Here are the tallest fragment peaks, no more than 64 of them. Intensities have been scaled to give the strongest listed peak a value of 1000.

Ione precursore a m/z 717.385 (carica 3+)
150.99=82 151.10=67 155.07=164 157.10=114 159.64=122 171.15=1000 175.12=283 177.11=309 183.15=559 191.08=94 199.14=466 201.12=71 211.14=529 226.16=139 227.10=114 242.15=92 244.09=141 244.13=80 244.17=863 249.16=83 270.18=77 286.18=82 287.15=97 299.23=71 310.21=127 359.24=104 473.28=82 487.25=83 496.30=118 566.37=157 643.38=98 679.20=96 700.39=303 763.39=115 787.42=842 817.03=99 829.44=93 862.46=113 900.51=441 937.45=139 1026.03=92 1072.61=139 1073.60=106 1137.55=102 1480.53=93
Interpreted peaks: [(157.10, "b(2)"), (175.12, "y(1)"), (270.18, "b(3)"), (359.24, "y(3)"), (496.30, "y(4)"), (643.38, "y(5)"), (700.39, "y(6)"), (787.42, "y(7)"), (900.51, "y(8)"), (937.45, "b(10)"), (1026.03, "y(20)++"), (1137.55, "b(12)")]
Candidate: VGLSGMAIADVTLLSGFHALR with a sodium ion in place of a proton (+21.982 Da); the site is not settled
Certainty: 90%
Precursor neutral mass: 2149.133 Da

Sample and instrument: The material is from Homo sapiens. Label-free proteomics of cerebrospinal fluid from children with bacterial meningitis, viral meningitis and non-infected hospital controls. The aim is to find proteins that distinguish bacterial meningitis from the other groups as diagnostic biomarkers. Recorded for this sample: material: cerebrospinal fluid. Digestion: trypsin. Spectrometer: Q Exactive. Peaks come from MaxQuant's processed lists, in which most multiply charged fragments are given as 1+.